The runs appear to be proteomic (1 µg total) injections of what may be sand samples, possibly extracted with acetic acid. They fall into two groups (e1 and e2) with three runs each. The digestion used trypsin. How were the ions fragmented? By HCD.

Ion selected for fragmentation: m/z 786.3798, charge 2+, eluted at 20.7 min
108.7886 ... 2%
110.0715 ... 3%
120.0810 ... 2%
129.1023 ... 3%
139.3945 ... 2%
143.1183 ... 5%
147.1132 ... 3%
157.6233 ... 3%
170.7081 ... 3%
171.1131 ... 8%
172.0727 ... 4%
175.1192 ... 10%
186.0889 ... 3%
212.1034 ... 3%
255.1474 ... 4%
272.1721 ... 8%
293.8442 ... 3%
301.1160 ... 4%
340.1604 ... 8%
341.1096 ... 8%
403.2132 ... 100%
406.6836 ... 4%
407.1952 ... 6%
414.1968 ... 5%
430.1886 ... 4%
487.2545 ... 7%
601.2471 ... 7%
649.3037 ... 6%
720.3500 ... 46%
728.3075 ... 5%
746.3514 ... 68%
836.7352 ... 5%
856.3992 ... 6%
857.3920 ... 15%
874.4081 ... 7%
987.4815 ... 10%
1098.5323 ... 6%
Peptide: VANGDQLQPNQMEK - 0.99
Modifications: none; Chemical formula: C64H106N20O24S; Backbone bonds with an ion: 7 of 13; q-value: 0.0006; Precursor neutral mass: 1570.745 Da; Order taken from the database: V1-A2, N3-Q6, N10-Q11, M12-E13
Peaks accounted for: y6 (746.3514); y7-NH3 (857.3920); y8 (987.4815); internal QPN (340.1604); b2 (171.1131); y7 (874.4081); y7-H2O (856.3992); y3 (407.1952); y9-NH3 (1098.5323); y5 (649.3037); a2 (143.1183); internal GDQL (414.1968); internal GDQ (301.1160); y1-H2O (129.1023); y1 (147.1132)